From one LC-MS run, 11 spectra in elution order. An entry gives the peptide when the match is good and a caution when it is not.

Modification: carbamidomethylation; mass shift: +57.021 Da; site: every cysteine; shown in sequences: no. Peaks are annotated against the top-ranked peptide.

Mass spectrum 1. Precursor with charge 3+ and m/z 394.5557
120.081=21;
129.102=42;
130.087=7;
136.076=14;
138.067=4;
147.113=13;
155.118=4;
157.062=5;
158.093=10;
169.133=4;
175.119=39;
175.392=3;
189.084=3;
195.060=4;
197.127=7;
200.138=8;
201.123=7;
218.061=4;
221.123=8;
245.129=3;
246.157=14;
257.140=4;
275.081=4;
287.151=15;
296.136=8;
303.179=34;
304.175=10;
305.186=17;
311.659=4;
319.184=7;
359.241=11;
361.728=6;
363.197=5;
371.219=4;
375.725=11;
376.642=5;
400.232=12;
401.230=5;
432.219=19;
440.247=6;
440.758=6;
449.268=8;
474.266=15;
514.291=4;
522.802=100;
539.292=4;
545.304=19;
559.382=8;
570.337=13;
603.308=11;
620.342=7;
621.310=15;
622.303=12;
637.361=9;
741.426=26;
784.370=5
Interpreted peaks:
175.119  y1 +R
303.179  y2 +Q
432.219  y3 +E
545.304  y4 +I
741.426  y6 +PV
371.219  y6^2
449.268  y7^2 +R
522.802  y8^2 +F
221.123  b3^2 +HFR
637.361  b5 +PV
319.184  b5^2
375.725  b6^2 +I
440.247  b7^2 +E
158.093  y1-17
440.758  y7-17^2
514.291  y8-17^2
257.140  a2
169.133  int. PV-28
197.127  int. PV
304.175  int. FR
401.230  int. FRP
120.081  imm F
Plausible peptides:
- HFRPVIEQR, probability 99%
Elemental formula: C53H84N18O13 | Calculated monoisotopic mass: 1180.6465 Da | Intensity explained: 54%

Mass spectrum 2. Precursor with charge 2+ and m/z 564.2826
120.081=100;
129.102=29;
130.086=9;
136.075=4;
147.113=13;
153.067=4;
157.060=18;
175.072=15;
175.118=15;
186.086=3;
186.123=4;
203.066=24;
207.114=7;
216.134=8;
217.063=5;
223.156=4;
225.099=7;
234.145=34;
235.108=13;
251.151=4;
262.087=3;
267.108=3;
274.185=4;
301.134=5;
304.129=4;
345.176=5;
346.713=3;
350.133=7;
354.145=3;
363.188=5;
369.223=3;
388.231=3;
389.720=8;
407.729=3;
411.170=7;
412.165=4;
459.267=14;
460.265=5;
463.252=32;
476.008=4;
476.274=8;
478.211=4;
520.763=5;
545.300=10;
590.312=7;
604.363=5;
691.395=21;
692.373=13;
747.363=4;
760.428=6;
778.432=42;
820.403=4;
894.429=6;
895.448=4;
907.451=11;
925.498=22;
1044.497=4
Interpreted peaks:
147.113  y1 +K
234.145  y2 +S
363.188  y3 +E
476.274  y4 +L
604.363  y5 +K
691.395  y6 +S
778.432  y7 +S
389.720  y7^2
925.498  y8 +F
463.252  y8^2
520.763  y9^2 +D
203.066  b2 +SD
350.133  b3 +F
894.429  b8
129.102  y1-18
130.086  y1-17
216.134  y2-18
345.176  y3-18
760.428  y7-18
747.363  b7-18
175.072  a2
207.114  int. FS-28
235.108  int. FS
120.081  imm F
Plausible peptides:
- SDFSSKLESK, probability 99%
Elemental formula: C48H78N12O19 | Calculated monoisotopic mass: 1126.5506 Da | Intensity explained: 69%

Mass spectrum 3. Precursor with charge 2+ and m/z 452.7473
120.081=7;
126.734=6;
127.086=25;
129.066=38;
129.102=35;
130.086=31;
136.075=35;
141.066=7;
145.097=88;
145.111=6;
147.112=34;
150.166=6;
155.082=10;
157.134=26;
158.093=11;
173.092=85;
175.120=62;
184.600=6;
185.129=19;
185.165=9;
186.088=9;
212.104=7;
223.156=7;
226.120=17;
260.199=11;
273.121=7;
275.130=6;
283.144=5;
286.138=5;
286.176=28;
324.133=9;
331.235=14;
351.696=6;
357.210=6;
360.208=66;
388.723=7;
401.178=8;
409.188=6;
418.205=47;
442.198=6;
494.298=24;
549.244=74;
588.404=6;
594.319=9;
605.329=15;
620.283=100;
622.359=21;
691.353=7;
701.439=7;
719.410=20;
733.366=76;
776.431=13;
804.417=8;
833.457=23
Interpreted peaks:
147.112  y1 +K
260.199  y2 +L
331.235  y3 +A
494.298  y4 +Y
622.359  y5 +Q
719.410  y6 +P
360.208  y6^2
776.431  y7 +G
388.723  y7^2
833.457  y8 +G
129.066  b2 +AG
186.088  b3 +G
283.144  b4 +P
129.102  y1-18
130.086  y1-17
605.329  y5-17
351.696  y6-17^2
158.093  a3
212.104  int. GGP
136.075  imm Y
Plausible peptides:
- AGGPQYALK, probability 99%
Elemental formula: C41H65N11O12 | Calculated monoisotopic mass: 903.4814 Da | Intensity explained: 35%

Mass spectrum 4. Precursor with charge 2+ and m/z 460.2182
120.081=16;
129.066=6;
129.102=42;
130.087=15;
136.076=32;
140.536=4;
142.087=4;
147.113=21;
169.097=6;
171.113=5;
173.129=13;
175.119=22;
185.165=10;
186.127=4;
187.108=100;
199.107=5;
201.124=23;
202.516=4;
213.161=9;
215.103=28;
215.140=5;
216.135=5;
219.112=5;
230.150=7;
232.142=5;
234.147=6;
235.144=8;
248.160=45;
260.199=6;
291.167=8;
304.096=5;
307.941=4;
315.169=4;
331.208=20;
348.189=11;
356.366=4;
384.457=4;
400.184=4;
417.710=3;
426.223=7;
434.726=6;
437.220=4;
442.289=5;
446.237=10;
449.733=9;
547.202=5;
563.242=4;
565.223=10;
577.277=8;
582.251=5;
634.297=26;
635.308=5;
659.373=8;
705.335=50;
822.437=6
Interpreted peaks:
175.119  y1 +R
232.142  y2 +G
331.208  y3 +V
446.237  y4 +D
577.277  y5 +M
634.297  y6 +G
705.335  y7 +A
215.103  b2 +DV
187.108  a2
304.096  int. GMD
Plausible peptides:
- DVAGMDVGR, probability 99%
Elemental formula: C36H62N12O14S | Calculated monoisotopic mass: 918.4229 Da | Intensity explained: 39%

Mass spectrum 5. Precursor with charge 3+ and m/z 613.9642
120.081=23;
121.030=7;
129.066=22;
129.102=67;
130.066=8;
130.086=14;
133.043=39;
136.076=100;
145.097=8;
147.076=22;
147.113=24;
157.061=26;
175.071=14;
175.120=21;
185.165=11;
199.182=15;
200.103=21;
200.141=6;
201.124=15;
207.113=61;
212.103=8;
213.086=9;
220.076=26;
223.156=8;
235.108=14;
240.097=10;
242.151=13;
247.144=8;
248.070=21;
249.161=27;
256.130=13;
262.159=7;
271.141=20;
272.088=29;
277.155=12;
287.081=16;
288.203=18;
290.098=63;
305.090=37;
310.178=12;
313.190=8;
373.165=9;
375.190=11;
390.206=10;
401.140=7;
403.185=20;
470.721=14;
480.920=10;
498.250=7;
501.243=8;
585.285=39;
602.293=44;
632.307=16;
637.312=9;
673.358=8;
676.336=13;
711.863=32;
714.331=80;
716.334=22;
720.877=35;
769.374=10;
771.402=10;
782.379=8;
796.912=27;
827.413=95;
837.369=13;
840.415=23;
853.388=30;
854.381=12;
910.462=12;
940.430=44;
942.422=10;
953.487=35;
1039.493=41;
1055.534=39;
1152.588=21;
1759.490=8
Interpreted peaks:
175.120  y1 +R
390.206  y3 +TN
602.293  y5 +PD
716.334  y6 +N
853.388  y7 +H
940.430  y8 +S
470.721  y8^2
1039.493  y9 +V
1152.588  y10 +I
676.336  y12^2 +AQ
711.863  y13^2 +A
796.912  y15^2 +GI
840.415  y16^2 +S
248.070  b2 +CS
305.090  b3 +G
632.307  y11-17^2
287.081  b3-18
133.043  a1
220.076  a2
242.151  int. GIA
271.141  int. AAQ
313.190  int. AQI
Plausible peptides:
- CSGIAAQIVSHNPDTNR, probability 99%
Elemental formula: C74H122N26O27S | Calculated monoisotopic mass: 1838.8693 Da | Intensity explained: 31%

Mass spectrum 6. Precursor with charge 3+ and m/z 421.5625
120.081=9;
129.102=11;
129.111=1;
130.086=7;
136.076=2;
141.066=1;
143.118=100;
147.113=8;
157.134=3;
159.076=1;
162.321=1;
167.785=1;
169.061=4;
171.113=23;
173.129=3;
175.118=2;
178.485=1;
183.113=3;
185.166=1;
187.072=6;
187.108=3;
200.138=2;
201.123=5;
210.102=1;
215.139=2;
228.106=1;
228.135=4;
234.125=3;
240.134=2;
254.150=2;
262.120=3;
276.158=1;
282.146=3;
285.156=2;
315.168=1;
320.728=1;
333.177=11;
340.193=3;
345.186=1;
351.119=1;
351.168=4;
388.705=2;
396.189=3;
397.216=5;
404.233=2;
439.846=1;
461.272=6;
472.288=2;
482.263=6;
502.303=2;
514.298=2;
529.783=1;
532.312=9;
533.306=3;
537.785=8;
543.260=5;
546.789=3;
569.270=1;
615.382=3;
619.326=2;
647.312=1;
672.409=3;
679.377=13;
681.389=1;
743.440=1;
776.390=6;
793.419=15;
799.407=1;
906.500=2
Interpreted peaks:
147.113  y1 +K
276.158  y2 +E
333.177  y3 +G
461.272  y4 +K
532.312  y5 +A
679.377  y6 +F
340.193  y6^2
793.419  y7 +N
397.216  y7^2
906.500  y8 +L
482.263  y9^2 +G
546.789  y10^2 +E
171.113  b2 +GL
129.102  y1-18
130.086  y1-17
315.168  y3-18
514.298  y5-18
776.390  y7-17
388.705  y7-17^2
537.785  y10-18^2
282.146  b3-18
143.118  a2
159.076  int. EG-28
169.061  int. EG-18
187.072  int. EG
200.138  int. AK
228.135  int. LN
234.125  int. NF-28
262.120  int. NF
285.156  int. GLN
120.081  imm F
Plausible peptides:
- GLEGLNFAKGEK, probability 99%
Elemental formula: C56H91N15O18 | Calculated monoisotopic mass: 1261.6667 Da | Intensity explained: 78%

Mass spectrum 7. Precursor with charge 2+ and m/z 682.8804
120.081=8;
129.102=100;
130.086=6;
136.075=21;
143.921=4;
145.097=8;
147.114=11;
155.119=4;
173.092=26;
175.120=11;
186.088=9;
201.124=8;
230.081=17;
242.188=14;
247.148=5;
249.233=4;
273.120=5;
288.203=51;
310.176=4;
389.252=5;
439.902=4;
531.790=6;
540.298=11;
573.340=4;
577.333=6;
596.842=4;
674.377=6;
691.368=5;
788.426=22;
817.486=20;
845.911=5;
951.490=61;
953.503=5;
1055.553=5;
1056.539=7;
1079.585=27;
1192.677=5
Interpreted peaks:
175.120  y1 +R
288.203  y2 +L
573.340  y5 +GID
674.377  y6 +T
788.426  y7 +N
951.490  y8 +Y
1079.585  y9 +K
540.298  y9^2
1192.677  y10 +I
596.842  y10^2
173.092  b2 +TA
577.333  b5 +IKY
691.368  b6 +N
531.790  y9-17^2
145.097  a2
242.188  int. IK
273.120  int. NTG
136.075  imm Y
Plausible peptides:
- TAIKYNTGIDLR, probability 99%
Elemental formula: C60H101N17O19 | Calculated monoisotopic mass: 1363.7460 Da | Intensity explained: 56%

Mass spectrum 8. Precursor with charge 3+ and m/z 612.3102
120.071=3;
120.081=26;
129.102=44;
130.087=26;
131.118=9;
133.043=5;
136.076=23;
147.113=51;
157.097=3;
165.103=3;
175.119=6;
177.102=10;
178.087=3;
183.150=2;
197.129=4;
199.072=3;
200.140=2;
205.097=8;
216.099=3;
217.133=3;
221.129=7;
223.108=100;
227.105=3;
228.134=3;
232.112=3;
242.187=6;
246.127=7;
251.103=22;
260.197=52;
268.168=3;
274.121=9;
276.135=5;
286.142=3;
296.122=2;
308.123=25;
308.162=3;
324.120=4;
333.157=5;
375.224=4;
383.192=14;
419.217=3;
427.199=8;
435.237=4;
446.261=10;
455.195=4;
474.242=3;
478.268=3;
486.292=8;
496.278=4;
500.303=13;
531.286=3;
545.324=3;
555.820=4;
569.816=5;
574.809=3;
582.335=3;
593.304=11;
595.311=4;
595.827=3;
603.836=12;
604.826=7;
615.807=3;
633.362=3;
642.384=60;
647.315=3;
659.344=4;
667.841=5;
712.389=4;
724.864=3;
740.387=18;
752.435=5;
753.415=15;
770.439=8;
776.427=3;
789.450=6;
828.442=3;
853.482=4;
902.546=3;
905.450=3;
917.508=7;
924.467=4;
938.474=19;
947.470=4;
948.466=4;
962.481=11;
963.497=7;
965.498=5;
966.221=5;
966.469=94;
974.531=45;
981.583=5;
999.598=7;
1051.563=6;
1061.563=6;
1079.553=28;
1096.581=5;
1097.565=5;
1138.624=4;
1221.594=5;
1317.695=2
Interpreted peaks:
175.119  y1 +R
776.427  y7
962.481  y9 +GE
1061.563  y10 +V
531.286  y10^2
1221.594  y11 +C
667.841  y12^2 +I
724.864  y13^2 +N
274.121  b2 +LC
246.127  a2
133.043  imm C(cam)
Plausible peptides:
- LCLNICVGESGDKLTR, probability 90%
Elemental formula: C75H131N23O26S2 | Calculated monoisotopic mass: 1833.9077 Da | Intensity explained: 6%

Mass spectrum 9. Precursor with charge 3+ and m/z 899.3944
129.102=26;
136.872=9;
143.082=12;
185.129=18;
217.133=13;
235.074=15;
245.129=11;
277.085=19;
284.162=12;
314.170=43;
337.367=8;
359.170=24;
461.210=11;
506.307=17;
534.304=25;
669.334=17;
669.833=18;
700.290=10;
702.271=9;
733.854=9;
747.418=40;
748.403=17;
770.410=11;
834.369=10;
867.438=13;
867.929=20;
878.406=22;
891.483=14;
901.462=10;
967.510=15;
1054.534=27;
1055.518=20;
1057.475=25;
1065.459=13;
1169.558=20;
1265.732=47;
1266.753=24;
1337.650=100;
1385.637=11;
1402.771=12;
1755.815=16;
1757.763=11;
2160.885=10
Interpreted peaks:
1385.637  y11
1755.815  y14 +PCL
878.406  y14^2
1057.475  y17^2 +PFN
235.074  b2 +SM[+15.9949]
129.102  y1-18
Plausible peptides:
- SM[+15.9949]QGYPFNPCLTEAQYKEMEEK, probability 60%
Probably co-isolated: LAEM[+15.9949]PADSGYPAYLGAR (2+, m/z 899.43): b2 185.129, b4 461.210, y7 747.418, y9 967.510, y10 1054.534, y13 1337.650

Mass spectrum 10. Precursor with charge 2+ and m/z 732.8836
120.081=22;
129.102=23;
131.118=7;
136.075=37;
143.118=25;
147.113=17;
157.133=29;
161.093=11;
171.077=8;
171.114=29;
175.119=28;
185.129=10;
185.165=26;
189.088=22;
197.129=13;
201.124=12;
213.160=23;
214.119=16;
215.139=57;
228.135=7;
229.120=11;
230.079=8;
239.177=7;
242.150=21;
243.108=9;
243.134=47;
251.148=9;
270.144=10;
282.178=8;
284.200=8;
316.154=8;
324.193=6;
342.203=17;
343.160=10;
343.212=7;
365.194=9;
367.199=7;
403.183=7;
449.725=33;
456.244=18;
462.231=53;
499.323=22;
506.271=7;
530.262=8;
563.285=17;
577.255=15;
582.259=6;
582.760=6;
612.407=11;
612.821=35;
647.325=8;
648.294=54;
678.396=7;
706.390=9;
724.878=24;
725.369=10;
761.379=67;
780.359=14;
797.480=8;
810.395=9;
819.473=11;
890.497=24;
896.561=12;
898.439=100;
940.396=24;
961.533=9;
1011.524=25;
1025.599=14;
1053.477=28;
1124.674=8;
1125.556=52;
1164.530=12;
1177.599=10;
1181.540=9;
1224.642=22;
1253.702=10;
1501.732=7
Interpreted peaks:
147.113  y1 +K
499.323  y5
612.407  y6 +L
890.497  y8 +YD
961.533  y9 +A
1177.599  y11 +DT
189.088  b2 +ST
403.183  b4 +VD
129.102  y1-18
201.124  y2-17
171.077  b2-18
270.144  b3-18
161.093  a2
136.075  imm Y
Plausible peptides:
- STVDTAYDLPALAK, probability 90%
Elemental formula: C65H105N15O23 | Calculated monoisotopic mass: 1463.7508 Da | Intensity explained: 15%

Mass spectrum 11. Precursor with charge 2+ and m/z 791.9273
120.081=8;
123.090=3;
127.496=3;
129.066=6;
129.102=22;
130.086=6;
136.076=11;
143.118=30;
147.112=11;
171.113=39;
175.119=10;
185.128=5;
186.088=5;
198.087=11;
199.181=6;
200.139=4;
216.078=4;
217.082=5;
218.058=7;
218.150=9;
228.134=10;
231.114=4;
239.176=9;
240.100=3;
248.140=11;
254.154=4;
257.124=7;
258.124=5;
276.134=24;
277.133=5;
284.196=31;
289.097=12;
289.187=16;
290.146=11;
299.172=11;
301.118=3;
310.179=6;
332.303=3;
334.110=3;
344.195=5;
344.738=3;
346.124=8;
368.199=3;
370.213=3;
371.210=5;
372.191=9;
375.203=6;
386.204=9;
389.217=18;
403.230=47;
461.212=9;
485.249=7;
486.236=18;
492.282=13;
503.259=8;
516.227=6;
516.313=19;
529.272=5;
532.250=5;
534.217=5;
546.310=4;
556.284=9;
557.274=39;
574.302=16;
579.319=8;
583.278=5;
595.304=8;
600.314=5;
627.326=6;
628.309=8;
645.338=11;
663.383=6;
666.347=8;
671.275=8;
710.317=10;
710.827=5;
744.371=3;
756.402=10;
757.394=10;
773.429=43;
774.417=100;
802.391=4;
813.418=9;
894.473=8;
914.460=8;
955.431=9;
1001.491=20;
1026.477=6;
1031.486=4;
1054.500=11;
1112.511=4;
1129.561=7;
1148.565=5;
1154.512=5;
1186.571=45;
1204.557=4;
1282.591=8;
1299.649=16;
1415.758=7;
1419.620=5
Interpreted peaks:
147.112  y1 +K
310.179  y2 +Y
595.304  y5 +GEV
666.347  y6 +A
813.418  y7 +F
914.460  y8 +T
1001.491  y9 +S
1129.561  y10 +Q
1186.571  y11 +G
1299.649  y12 +I
171.113  b2 +VA
284.196  b3 +I
129.102  y1-18
130.086  y1-17
1112.511  y10-17
556.284  y10-18^2
143.118  a2
276.134  int. FAG
299.172  int. IGQ
386.204  int. IGQS
120.081  imm F
136.076  imm Y
Plausible peptides:
- VAIIGQSTFAGEVYK, probability 99%
Elemental formula: C73H115N17O22 | Calculated monoisotopic mass: 1581.8403 Da | Intensity explained: 31%

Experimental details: Proteolysis: trypsin. Data were collected on Q Exactive HF.